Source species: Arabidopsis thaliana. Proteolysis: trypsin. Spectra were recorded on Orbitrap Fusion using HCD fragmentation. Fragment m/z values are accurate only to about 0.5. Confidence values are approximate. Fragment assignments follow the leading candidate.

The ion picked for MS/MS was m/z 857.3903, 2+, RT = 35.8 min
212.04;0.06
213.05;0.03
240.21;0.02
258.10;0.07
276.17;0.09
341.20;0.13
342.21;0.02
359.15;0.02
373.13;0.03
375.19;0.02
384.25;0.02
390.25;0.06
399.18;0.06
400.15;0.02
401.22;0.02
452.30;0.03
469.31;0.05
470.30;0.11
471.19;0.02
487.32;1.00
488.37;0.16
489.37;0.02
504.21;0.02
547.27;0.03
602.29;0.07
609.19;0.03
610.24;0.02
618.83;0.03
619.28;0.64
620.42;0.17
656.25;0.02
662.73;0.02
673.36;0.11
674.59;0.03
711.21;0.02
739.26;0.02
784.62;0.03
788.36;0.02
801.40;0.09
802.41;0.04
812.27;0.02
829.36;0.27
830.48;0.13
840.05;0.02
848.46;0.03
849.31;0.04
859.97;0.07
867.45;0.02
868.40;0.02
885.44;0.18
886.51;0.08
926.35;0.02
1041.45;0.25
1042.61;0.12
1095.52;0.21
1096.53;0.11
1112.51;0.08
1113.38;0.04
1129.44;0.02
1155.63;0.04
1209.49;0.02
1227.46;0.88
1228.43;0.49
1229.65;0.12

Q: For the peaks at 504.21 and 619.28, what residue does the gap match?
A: The gap amounts to 115.07; the matching residue is aspartate (D) at residue mass 115.03.

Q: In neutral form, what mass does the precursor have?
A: 1712.766 Da; that is (m/z − 1.00728) times 2.

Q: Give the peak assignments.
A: 276.17 [y2], 390.25 [y3], 487.32 [y4], 673.36 [y6], 788.36 [y7], 885.44 [y8], 1095.52 [y10], 375.19 [b3], 504.21 [b4], 619.28 [b5], 829.36 [b7], 1041.45 [b9], 1112.51 [b10], 1227.46 [b11], 258.10 [y2-H2O], 373.13 [y3-NH3], 469.31 [y4-H2O], 470.30 [y4-NH3], 868.40 [y8-NH3], 1209.49 [b11-H2O], 801.40 [a7], 848.46 [precursor-H2O^2+], 471.19 [y4-NH3 isotope], 488.37 [y4 isotope], 620.42 [b5 isotope], 830.48 [b7 isotope], 886.51 [y8 isotope], 1042.61 [b9 isotope], 1096.53 [y10 isotope], 1113.38 [b10 isotope], 1228.43 [b11 isotope]

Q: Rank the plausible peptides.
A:
1. SMREDPLPDADPNEK: 0.99

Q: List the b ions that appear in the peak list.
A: b3, b4, b5, b7, b9, b10 and b11.